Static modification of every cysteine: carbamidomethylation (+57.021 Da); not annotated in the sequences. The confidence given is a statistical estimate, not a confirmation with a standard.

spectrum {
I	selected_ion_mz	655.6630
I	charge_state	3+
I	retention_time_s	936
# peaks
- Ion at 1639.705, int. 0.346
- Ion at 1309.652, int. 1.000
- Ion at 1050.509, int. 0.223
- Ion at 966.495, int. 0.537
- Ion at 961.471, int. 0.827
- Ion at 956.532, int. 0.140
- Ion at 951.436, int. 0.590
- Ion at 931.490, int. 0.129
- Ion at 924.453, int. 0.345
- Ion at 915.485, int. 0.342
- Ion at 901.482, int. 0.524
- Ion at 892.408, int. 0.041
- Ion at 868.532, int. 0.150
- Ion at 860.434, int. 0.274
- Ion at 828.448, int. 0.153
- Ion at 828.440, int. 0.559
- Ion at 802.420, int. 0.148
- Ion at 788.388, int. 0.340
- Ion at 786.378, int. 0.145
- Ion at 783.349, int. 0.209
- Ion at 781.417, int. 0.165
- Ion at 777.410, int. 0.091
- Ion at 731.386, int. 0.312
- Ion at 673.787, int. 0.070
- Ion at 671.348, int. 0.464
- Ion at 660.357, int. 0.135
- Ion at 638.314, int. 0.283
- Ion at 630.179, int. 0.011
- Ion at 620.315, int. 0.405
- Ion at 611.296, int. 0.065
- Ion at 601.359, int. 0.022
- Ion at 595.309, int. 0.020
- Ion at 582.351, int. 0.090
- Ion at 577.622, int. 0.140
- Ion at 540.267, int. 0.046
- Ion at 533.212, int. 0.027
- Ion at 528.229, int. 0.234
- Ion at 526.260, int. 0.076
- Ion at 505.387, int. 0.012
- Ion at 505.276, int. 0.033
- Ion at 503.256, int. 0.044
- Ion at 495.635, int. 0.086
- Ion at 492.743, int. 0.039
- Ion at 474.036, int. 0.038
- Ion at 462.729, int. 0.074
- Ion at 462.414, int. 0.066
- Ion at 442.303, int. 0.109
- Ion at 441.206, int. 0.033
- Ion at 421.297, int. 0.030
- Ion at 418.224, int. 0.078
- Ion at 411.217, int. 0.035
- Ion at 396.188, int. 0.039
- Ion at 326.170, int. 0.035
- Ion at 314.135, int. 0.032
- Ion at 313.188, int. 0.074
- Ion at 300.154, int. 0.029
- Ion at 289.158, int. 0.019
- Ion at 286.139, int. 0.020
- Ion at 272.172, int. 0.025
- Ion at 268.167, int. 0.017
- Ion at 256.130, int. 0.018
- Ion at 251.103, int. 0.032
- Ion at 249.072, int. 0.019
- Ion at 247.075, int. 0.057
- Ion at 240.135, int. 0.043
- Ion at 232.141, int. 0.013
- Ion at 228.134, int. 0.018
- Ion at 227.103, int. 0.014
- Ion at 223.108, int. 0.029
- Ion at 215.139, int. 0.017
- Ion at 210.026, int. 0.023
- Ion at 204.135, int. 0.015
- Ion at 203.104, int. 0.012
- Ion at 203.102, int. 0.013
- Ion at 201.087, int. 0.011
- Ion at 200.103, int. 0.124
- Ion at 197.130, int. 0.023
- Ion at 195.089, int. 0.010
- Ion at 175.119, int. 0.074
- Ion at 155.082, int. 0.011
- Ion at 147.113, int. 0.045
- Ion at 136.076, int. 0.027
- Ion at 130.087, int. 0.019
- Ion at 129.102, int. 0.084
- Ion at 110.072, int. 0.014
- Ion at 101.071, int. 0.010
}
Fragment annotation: 147.113 -> y1 +K, 418.224 -> y4 +EAA, 660.357 -> y6 +EL, 731.386 -> y7 +A, 828.448 -> y8 +P, 915.485 -> y9 +S, 783.349 -> b7, 951.436 -> b9 +PA, 1050.509 -> b10 +V, 129.102 -> y1-H2O, 130.087 -> y1-NH3, 110.072 -> H immonium
Proposed peptide: MKEHEGAPAVSPAELEAAK [90%]
Modified residues: none; Chemical formula: C84H137N23O29S; Calculated monoisotopic mass: 1963.9673 Da; Precursor mass error: -0.1 ppm; Bond coverage: 8 of 18; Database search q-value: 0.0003; Residues whose order the peaks leave open: M1-A7, P8-A9, E14-L15, E16-A18

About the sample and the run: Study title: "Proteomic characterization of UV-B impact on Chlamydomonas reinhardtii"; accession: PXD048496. The biological source of the sample is Chlamydomonas reinhardtii. Recorded for this sample: material: cells, membrane-enriched pellet; treatment: UV-B; time: 16 h; medium: High Salt Medium. The proteins had been digested by trypsin. Mass spectrometer: Q Exactive HF.